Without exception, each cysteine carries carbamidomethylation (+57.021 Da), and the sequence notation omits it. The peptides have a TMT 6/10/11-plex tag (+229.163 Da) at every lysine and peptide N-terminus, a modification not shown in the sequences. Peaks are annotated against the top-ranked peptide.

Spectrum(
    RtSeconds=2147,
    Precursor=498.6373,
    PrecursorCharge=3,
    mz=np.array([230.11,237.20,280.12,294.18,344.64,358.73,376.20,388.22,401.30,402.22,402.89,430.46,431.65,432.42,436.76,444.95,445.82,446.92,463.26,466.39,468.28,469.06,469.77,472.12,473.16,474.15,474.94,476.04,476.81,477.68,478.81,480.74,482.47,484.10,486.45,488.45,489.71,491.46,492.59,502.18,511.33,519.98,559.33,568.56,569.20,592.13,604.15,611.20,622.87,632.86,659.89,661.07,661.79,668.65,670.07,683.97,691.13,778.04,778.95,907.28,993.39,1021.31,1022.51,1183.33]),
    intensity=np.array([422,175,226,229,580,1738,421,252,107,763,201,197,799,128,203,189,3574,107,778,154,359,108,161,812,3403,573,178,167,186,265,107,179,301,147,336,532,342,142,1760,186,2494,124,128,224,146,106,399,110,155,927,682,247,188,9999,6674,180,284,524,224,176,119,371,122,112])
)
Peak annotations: y1 +K 376.20, y2 +P 473.16, y3 +M 604.15, y4 +S 691.13, b1²⁺ +K 294.18, b2²⁺ +E 358.73, b3²⁺ +S 402.22, b4²⁺ +S 445.82, b5 +M 1021.31, b5²⁺ 511.33, b4-H2O²⁺ 436.76, precursor-H2O³⁺ 492.59, y2+i 474.15, b5+i 1022.51
Putative peptide: KESSMPK (99%)
Calculated mass: 1492.8892 Da
Precursor mass error: +0.6 ppm
Share of listed intensity explained: 35%
Source protein: Apoptotic chromatin condensation inducer in the nucleus (Acin1, Q9JIX8)
Taxon: Mus musculus

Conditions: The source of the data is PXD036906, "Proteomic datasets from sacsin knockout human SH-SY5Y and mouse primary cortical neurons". The sample is from Mus musculus. The proteins were cleaved with trypsin. For these spectra the fragmentation method was CID. Expect fragment mass errors of up to 0.5 m/z.